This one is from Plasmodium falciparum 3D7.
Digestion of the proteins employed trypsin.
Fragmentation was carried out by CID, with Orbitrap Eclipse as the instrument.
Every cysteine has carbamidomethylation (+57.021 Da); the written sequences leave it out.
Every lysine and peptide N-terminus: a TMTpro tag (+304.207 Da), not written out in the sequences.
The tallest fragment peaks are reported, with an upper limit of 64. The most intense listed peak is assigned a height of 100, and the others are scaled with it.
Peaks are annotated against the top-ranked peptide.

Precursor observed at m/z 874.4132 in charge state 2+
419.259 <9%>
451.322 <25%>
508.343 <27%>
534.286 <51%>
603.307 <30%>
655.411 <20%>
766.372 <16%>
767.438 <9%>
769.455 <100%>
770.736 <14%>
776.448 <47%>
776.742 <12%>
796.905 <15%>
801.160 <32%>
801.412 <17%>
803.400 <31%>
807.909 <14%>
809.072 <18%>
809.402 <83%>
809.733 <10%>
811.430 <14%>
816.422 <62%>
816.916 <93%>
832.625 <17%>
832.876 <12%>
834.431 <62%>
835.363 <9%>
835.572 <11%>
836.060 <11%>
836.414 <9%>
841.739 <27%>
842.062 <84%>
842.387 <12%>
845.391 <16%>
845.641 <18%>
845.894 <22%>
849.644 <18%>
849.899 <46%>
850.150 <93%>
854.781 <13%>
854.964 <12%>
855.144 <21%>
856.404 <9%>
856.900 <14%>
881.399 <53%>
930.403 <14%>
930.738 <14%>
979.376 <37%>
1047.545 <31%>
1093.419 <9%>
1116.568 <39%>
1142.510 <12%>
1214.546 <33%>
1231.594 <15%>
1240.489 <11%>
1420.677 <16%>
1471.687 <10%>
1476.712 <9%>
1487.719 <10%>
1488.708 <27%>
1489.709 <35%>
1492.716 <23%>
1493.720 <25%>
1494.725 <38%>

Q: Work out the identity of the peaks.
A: 419.259 -> b1, 451.322 -> y1, 508.343 -> y2, 534.286 -> b2, 603.307 -> b3-H3PO4, 655.411 -> y3, 766.372 -> b4-H3PO4, 769.455 -> y4, 881.399 -> b5-H3PO4, 979.376 -> b5, 1047.545 -> y6, 1093.419 -> b6, 1116.568 -> y7-H3PO4, 1142.510 -> b7-H3PO4, 1214.546 -> y7, 1231.594 -> y8-H3PO4, 1240.489 -> b7

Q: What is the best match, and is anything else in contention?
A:
#1 NDS[Phospho]YDNFGK (99%)

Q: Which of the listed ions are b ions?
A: b1, b2, b5, b6 and b7.

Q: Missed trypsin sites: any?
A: Count: 0.